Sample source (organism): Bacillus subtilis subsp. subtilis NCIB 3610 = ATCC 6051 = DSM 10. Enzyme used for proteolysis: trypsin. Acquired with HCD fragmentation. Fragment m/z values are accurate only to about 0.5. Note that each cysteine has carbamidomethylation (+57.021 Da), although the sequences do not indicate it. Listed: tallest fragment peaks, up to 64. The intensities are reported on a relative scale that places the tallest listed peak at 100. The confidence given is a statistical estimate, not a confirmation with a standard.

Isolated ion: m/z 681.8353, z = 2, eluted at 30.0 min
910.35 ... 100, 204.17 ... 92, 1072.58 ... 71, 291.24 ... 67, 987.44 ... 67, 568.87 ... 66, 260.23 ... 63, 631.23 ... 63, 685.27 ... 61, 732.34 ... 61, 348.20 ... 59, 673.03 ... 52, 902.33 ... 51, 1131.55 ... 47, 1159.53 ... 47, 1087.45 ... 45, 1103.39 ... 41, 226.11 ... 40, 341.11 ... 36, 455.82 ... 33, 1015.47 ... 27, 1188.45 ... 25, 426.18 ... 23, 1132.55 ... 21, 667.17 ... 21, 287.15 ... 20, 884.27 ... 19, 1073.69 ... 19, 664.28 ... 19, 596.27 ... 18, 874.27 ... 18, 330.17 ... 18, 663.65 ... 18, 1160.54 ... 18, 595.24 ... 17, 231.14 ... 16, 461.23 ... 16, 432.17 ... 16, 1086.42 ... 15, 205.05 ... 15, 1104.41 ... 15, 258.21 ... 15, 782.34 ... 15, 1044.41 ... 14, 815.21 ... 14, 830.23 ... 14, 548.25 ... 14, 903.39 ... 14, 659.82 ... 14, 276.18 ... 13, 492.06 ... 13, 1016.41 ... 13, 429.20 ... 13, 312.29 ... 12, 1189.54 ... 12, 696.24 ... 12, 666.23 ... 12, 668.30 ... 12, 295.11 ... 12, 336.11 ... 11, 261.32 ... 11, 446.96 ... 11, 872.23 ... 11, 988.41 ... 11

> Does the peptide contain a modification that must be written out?
Yes, namely cyclisation to pyroglutamate on the N-terminus.

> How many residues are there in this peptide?
13 residues in total.

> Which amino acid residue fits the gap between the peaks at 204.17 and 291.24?
The separation is 87.07, consistent with serine (S) at residue mass 87.03.

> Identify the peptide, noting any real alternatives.
(-17.03)-QDTFRPSSLGSGK (high)

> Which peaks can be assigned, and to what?
204.17 [y2]; 291.24 [y3]; 330.17 [y4-H2O]; 348.20 [y4]; 461.23 [y5]; 548.25 [y6]; 568.87 [y11++]; 631.23 [b5]; 673.03 [parent-H2O++]; 732.34 [y8]; 815.21 [b7]; 902.33 [b8]; 903.39 [b8 13C]; 1015.47 [b9]; 1016.41 [b9 13C]; 1072.58 [b10]; 1073.69 [b10 13C]; 1159.53 [b11]; 1160.54 [b11 13C]

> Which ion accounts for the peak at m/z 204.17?
It is y2 at m/z 204.17: the last 2 residues (GK), charge 1+.